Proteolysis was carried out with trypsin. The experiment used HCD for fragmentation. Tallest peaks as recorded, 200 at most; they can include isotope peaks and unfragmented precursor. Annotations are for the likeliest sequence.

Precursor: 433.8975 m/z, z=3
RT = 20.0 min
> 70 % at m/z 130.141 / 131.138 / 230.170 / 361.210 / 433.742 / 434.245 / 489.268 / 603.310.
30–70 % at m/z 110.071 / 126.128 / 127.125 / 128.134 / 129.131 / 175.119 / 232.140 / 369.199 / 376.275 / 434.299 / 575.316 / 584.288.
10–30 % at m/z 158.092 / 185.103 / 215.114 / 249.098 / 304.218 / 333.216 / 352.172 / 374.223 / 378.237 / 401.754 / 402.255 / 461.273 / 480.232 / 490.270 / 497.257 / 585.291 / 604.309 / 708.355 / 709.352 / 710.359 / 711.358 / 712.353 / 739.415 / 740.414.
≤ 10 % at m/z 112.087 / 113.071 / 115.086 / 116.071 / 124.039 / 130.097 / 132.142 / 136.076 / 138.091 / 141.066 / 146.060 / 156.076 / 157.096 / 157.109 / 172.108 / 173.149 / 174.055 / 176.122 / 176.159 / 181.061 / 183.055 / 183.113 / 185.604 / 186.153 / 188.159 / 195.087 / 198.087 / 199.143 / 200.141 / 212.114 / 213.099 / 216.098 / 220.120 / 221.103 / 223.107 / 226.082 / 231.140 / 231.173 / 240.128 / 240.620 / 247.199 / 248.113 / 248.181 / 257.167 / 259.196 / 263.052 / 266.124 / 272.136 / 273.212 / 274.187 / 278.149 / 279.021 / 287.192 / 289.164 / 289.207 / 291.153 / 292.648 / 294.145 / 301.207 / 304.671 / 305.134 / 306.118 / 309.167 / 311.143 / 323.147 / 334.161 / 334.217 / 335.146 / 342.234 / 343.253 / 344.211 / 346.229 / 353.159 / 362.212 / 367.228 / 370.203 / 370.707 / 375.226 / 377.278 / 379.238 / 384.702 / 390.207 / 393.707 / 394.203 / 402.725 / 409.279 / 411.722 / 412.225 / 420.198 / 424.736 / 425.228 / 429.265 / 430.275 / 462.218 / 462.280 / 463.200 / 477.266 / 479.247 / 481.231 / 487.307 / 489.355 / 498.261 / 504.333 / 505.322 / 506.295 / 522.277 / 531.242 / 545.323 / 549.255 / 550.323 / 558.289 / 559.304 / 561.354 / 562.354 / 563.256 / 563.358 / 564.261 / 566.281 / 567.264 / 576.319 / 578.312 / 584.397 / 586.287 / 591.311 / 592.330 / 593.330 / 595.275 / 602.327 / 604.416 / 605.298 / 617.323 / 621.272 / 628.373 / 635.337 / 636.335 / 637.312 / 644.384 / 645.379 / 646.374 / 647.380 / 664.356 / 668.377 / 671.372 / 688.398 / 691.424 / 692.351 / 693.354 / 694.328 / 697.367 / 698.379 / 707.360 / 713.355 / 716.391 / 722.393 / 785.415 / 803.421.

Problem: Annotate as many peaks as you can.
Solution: y1 = 175.119, y2 = 232.140, y3 = 369.199, y3²⁺ = 185.103, y4 = 497.257, y5 = 584.288, y5²⁺ = 292.648, y6 = 697.367, b1 = 361.210, b2 = 489.268, b3 = 603.310, b4 = 716.391, b5 = 803.421, y1-H2O = 157.109, y1-NH3 = 158.092, y2-NH3 = 215.114, y3-NH3 = 352.172, y4-H2O = 479.247, y4-NH3 = 480.232, y4-NH3²⁺ = 240.620, y5-H2O = 566.281, y5-NH3 = 567.264, b5-H2O = 785.415, a1 = 333.216, a2 = 461.273, a3 = 575.316, a4 = 688.398, HG internal = 195.087, SQ-H2O internal = 198.087, SQ internal = 216.098, QH internal = 266.124, QHG internal = 323.147, SQH-H2O internal = 335.146, SQH internal = 353.159, immonium H = 110.071, immonium R-NH3 = 112.087, cleaved tag = 230.170, reporter = 126.128, reporter = 127.125, reporter = 128.134, reporter = 129.131, reporter = 130.141, reporter = 131.138, reporter 13C = 132.142, y1 13C = 176.122, y3²⁺ 13C = 185.604, cleaved tag 13C = 231.173, a1 13C = 334.217, b1 13C = 362.212, y3 13C = 370.203, a2 13C = 462.280, y4-NH3 13C = 481.231, b2 13C = 490.270, y4 13C = 498.261, a3 13C = 576.319, y5 13C = 585.291, b3 13C = 604.309

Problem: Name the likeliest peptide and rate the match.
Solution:
- [TMT6plex]-MQNLSQHGR [0.99]